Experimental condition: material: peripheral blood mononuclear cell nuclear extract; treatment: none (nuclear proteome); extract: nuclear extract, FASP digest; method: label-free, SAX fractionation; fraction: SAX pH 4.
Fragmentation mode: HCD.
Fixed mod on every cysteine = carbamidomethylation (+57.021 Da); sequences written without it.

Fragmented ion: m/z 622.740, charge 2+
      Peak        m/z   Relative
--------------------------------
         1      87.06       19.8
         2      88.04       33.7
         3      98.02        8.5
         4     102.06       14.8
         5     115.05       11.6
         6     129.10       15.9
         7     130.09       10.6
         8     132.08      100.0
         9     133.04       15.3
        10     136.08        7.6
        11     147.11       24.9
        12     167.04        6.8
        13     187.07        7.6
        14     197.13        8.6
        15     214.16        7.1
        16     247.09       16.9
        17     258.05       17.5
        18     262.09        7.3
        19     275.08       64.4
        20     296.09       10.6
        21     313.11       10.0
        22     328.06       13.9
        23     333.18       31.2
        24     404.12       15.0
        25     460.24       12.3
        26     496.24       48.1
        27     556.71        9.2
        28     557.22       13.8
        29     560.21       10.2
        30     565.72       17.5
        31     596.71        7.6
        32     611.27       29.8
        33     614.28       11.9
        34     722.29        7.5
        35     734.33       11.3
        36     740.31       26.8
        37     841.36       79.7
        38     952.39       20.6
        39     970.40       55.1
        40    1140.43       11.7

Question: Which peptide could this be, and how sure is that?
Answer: NCETEDYGEK
P(correct): 0.99
Could also be: n/a

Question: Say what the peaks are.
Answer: 841.36 (y7); 275.08 (b2); 970.40 (y8); 496.24 (y4); 88.04 (Imm-D); 333.18 (y3); 611.27 (y5); 740.31 (y6); 147.11 (y1); 952.39 (y8-H2O); 87.06 (a1); 258.05 (b2-NH3); 565.72 (y9++); 247.09 (a2); 129.10 (y1-H2O); 133.04 (Imm-C(cam)); 404.12 (b3); 102.06 (Imm-E); 130.09 (y1-NH3); 556.71 (y9-H2O++); 136.08 (Imm-Y); 187.07 (int(GE)); 722.29 (y6-H2O)

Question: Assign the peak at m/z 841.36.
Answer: m/z 841.36 corresponds to y7, i.e. the last 7 residues (TEDYGEK), charge 1+.

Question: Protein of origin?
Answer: Heterogeneous nuclear ribonucleoprotein U (HNRNPU, Q00839), residues 390 to 399.

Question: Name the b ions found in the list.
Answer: b2 and b3.

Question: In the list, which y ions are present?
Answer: y1, y3, y4, y5, y6, y7, y8 and y9.